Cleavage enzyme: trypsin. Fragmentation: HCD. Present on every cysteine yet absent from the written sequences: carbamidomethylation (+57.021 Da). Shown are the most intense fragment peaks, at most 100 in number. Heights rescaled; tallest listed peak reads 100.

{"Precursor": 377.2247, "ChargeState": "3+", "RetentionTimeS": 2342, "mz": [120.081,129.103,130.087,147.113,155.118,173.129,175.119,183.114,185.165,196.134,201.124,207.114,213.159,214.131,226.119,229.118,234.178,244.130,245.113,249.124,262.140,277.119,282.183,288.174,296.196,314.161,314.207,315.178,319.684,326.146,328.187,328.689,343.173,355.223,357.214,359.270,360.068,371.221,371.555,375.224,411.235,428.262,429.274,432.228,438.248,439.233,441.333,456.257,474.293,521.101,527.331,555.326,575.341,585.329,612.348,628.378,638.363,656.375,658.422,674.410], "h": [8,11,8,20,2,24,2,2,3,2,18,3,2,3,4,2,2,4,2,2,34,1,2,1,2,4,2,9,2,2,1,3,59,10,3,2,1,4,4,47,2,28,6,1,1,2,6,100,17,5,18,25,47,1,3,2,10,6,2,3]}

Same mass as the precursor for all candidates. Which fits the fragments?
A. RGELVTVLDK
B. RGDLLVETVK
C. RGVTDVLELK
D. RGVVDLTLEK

A, sequence RGELVTVLDK. In terms of matched b and y ions, the counts are 13 for A, 5 for B, 3 for C and 3 for D.

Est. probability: 99%
Identified fragments: 129.103 -> y1-H2O | 130.087 -> y1-NH3 | 147.113 -> y1 | 173.129 -> internal VT-CO | 183.114 -> internal VT-H2O | 185.165 -> internal LV-CO | 201.124 -> internal VT | 213.159 -> internal LV | 214.131 -> b2 | 229.118 -> internal LD | 244.130 -> y2-H2O | 245.113 -> y2-NH3 | 262.140 -> y2 | 288.174 -> y5 2+ | 296.196 -> internal LVT-H2O | 314.207 -> internal LVT | 315.178 -> a3 | 319.684 -> b6-H2O 2+ | 326.146 -> b3-NH3 | 328.187 -> internal VLD | 328.689 -> b6 2+ | 343.173 -> b3 | 357.214 -> y3-H2O | 371.221 -> prec-H2O 3+ | 371.555 -> prec-H2O 3+ isotope | 375.224 -> y3 | 428.262 -> a4 | 438.248 -> b4-H2O | 439.233 -> b4-NH3 | 456.257 -> b4 | 474.293 -> y4 | 527.331 -> a5 | 555.326 -> b5 | 575.341 -> y5 | 628.378 -> a6 | 638.363 -> b6-H2O | 656.375 -> b6 | 674.410 -> y6